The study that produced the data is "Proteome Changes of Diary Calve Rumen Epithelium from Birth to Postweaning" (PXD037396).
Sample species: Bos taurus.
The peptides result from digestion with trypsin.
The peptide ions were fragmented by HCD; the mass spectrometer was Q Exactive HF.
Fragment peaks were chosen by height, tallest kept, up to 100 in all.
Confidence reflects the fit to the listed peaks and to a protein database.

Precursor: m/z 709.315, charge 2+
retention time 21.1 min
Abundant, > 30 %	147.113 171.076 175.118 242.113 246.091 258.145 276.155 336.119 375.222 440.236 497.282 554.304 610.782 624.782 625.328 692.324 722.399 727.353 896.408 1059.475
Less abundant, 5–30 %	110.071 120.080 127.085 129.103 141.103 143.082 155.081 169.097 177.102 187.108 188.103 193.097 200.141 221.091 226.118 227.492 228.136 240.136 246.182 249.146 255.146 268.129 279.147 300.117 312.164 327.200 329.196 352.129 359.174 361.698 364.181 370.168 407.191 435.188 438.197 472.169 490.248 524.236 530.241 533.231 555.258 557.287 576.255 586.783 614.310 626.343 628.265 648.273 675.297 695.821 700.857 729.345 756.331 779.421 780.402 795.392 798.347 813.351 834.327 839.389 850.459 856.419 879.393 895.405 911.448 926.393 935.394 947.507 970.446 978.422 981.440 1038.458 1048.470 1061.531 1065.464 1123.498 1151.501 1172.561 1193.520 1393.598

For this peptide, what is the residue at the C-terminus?
Arginine (R).

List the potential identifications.
MNLYGFHDHQR
ID confidence: fairly confident
Other candidates: -

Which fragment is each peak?
b2 246.09; y7 896.41; y8 1059.48; y3 440.24; y5 692.32; y1 175.12; y9 1172.56; b3 359.17; y6 839.39; y4 555.26; y8++ 530.24; y5-NH3 675.30; imm. H 110.07; imm. F 120.08; y9++ 586.78; b8 978.42

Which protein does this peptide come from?
Tenascin XB (TNXB, A0AAA9RSG2), residues 3243 to 3253 (other genes whose proteins hold it: 1).

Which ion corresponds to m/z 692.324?
For m/z 692.324, the assignment is y5: the last 5 residues (HDHQR), charge 1+.